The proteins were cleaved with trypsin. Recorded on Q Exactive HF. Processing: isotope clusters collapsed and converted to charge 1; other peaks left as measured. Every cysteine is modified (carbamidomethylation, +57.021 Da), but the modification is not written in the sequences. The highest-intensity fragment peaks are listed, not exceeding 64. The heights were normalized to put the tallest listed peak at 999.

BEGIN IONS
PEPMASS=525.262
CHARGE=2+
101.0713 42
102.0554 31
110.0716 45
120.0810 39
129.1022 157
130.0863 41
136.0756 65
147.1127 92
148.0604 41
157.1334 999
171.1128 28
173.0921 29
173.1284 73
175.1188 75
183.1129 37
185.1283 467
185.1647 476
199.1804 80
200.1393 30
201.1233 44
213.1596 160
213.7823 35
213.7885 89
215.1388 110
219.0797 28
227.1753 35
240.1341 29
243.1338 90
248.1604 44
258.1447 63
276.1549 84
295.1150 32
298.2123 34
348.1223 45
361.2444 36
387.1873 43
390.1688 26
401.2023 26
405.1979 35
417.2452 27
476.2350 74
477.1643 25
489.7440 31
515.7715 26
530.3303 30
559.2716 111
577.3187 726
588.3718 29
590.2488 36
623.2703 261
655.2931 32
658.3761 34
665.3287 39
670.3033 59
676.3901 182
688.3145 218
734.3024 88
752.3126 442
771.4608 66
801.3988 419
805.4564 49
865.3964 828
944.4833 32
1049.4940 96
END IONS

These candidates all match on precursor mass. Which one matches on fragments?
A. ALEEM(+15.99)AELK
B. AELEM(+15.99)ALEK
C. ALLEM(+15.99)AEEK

Best fit: C
Matches among the b and y ions: 5 for A, 4 for B and 10 for C.

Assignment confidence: 99%
Marked peaks: 102.0554 Imm-E | 129.1022 y1-18 | 130.0863 y1-17 | 147.1127 y1 | 157.1334 a2 | 185.1283 b2 | 199.1804 internal LL-28 | 215.1388 internal LE-28 | 219.0797 internal M(+15.99)A | 227.1753 internal LL | 243.1338 internal LE | 258.1447 y2-18 | 276.1549 y2 | 298.2123 b3 | 348.1223 internal EM(+15.99)A | 387.1873 y3-18 | 390.1688 internal LEM(+15.99) | 405.1979 y3 | 476.2350 y4 | 477.1643 internal EM(+15.99)AE | 489.7440 y8^2 | 559.2716 y5-64 | 623.2703 y5 | 688.3145 y6-64 | 734.3024 y6-18 | 752.3126 y6 | 801.3988 y7-64 | 865.3964 y7